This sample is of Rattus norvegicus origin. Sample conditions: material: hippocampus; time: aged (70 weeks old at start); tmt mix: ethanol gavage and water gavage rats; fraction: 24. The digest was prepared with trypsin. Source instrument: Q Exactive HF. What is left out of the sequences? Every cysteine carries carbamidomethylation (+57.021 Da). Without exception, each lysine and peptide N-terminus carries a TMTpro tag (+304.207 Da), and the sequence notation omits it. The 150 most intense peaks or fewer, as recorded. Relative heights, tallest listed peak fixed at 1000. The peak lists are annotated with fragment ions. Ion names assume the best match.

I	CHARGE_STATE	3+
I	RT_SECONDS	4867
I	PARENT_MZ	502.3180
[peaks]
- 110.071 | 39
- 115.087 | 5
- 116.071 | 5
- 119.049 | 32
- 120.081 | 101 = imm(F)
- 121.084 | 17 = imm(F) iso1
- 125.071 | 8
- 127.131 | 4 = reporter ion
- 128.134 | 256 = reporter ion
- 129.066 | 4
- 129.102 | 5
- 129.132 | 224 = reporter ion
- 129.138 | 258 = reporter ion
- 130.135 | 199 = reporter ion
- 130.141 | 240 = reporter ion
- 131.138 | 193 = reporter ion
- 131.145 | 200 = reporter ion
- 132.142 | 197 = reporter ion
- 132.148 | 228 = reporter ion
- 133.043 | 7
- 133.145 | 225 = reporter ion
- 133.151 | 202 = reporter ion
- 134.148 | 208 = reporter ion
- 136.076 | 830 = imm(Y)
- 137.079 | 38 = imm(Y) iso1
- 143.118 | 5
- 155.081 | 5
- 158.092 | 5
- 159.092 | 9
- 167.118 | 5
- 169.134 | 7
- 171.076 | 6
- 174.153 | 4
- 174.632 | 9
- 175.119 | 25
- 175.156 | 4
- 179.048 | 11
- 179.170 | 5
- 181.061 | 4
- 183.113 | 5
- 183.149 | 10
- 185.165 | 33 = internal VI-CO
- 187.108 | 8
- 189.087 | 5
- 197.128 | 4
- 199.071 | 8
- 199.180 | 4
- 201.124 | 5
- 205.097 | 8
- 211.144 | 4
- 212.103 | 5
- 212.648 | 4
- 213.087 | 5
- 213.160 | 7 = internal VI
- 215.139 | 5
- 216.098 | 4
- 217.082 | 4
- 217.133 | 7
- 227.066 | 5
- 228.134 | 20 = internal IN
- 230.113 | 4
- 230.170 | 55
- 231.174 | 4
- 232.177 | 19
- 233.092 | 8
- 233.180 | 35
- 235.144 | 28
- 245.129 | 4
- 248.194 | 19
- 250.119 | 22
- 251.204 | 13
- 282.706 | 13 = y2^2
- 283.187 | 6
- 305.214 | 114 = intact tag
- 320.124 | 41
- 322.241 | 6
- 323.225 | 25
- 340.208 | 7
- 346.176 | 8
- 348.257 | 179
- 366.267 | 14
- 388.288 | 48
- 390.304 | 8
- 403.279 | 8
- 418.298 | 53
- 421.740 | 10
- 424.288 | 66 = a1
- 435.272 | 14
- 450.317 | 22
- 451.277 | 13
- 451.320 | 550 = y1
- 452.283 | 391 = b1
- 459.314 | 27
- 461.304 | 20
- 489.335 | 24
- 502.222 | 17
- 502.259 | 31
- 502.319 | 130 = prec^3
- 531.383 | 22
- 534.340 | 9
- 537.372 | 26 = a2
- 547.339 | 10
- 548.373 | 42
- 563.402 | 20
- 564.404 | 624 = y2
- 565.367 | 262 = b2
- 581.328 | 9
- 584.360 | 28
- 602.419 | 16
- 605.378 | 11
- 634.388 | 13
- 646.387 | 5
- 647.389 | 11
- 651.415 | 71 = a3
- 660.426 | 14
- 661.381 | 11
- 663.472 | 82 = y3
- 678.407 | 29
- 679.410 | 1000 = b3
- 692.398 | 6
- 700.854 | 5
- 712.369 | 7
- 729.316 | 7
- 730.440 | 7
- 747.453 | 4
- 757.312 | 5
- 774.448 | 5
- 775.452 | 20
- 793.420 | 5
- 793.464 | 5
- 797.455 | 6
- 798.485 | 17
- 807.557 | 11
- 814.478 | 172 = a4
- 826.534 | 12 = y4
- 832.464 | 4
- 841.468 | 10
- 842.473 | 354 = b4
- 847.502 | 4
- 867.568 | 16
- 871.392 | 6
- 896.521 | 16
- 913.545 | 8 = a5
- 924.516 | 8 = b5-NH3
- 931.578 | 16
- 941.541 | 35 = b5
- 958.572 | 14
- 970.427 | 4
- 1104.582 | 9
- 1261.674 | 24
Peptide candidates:
  FINYVIK | 0.99
PTMs: only the fixed ones; Formula: C61[13C]14H119N11[15N]4O16; Theoretical neutral mass: 1503.9310 Da; Explained intensity: 83%; Backbone bonds with an ion: 6 of 6; Measured neutral mass: 1503.932 Da